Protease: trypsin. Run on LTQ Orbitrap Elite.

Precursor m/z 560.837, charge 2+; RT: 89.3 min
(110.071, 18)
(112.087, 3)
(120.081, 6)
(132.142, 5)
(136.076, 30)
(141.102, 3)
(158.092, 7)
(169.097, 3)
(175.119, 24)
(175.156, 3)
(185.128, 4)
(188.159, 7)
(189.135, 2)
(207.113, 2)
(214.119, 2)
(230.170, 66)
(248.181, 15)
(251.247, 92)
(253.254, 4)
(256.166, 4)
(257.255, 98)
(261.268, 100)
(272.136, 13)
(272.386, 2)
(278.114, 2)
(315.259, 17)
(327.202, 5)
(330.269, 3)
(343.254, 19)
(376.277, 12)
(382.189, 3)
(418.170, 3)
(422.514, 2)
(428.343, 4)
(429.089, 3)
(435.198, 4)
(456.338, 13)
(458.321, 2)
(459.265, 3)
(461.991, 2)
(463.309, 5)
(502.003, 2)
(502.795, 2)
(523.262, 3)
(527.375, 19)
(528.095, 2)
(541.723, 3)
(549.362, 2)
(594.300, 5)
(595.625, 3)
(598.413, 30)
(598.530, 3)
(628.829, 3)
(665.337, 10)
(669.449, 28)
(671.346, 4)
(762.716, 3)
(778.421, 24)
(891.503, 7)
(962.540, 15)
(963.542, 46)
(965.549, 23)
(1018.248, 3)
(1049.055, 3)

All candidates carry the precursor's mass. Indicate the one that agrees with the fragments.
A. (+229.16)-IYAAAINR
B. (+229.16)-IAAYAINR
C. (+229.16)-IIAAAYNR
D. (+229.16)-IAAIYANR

Which one? C, (+229.16)-IIAAAYNR. Tally of matched b and y ions: 3 for A, 3 for B, 10 for C and 5 for D.

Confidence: 99%
Annotated peaks:
- 112.087: imm. R-NH3
- 136.076: imm. Y
- 158.092: y1-NH3
- 175.119: y1
- 214.119: int AAA
- 230.170: tag ion
- 256.166: int IAA
- 272.136: y2-NH3
- 315.259: a1
- 327.202: int IAAA
- 343.254: b1
- 428.343: a2
- 435.198: y3-NH3
- 456.338: b2
- 523.262: y4
- 527.375: b3
- 594.300: y5
- 598.413: b4
- 665.337: y6
- 669.449: b5
- 778.421: y7